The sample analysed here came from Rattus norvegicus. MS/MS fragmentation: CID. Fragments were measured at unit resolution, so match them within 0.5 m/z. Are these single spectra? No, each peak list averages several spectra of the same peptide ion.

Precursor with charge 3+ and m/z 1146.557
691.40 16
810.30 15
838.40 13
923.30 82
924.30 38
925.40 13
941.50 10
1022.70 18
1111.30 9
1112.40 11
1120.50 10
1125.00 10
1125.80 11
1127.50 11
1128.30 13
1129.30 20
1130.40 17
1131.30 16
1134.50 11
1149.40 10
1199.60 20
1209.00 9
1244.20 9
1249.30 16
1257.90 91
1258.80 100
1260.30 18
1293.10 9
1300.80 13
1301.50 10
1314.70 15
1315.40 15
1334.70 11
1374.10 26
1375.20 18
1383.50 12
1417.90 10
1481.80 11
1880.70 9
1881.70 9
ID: SHNTDAALLPC(cam)ITYPAFALDDEALFSQTLDK
Confidence: 90%
Mods: carbamidomethylation on C11
Molecular formula: C153H233N37O51S
Matched intensity: 56%
Residues whose order the peaks leave open: S1-L8, P10-Y14, P15-E22, T28-K31
Annotation: y22²⁺ 1257.90; b9 923.30; b9+i 924.30; b25²⁺ 1374.10; b22-H2O²⁺ 1199.60; y18²⁺ or y9 1022.70; y6 691.40; y22-H2O²⁺ 1249.30; y23²⁺ 1314.70; b8 810.30; b24²⁺ 1300.80; y7 838.40; b27²⁺ 1481.80; y10-NH3 1134.50; y20-H2O²⁺ 1120.50; b26²⁺ 1417.90; y17+i 1881.70; b22²⁺ 1209.00; b23²⁺ 1244.20; y17 1880.70